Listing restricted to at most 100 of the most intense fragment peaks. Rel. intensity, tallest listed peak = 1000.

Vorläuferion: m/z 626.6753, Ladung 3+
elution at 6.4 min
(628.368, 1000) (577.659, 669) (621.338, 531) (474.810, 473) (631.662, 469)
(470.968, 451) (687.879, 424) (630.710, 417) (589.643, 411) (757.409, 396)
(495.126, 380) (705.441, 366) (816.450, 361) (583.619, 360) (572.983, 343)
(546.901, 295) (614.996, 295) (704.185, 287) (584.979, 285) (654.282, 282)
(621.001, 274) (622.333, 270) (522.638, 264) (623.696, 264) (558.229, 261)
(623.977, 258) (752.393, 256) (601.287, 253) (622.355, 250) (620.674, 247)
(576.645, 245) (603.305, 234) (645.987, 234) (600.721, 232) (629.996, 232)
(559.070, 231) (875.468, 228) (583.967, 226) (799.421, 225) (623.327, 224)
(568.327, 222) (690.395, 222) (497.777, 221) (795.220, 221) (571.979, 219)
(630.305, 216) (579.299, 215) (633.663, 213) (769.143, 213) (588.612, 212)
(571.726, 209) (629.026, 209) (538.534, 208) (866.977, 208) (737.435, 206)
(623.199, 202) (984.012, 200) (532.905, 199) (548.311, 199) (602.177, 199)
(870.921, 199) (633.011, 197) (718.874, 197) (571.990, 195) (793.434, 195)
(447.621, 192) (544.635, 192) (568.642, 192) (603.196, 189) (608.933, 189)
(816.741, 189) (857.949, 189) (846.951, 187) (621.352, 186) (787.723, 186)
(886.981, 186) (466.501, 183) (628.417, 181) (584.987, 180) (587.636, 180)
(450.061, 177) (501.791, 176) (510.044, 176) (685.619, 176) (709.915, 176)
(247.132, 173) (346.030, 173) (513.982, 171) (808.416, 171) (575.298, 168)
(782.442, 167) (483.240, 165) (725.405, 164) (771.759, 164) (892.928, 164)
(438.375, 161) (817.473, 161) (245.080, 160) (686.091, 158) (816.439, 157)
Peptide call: KGENAKKFVRTDEKVE
Conf.: 0.90
Runners-up: none
PTMs: none
Elemental formula: C81H136N24O27
Explained intensity: 15%
Assignments: {"y2+": 247.132, "y12++": 725.405, "y13++": 782.442, "y14++": 846.951, "y15++": 875.468, "b9++": 501.791, "b12++": 687.879, "b13++": 752.393, "b14++": 816.450, "y5-H2O+": 601.287, "b11-H2O++": 621.352, "p-H2O+++": 620.674, "p-NH3+++": 621.001, "p-NH3+++ isotope": 621.338}

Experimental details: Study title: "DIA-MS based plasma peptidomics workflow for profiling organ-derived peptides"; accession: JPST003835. The sample is from Mus musculus. Sample conditions: material: liver; extract: endogenous peptide extract. Was there a digestion step? No, the peptides were measured without protease treatment. Acquisition instrument: timsTOF HT.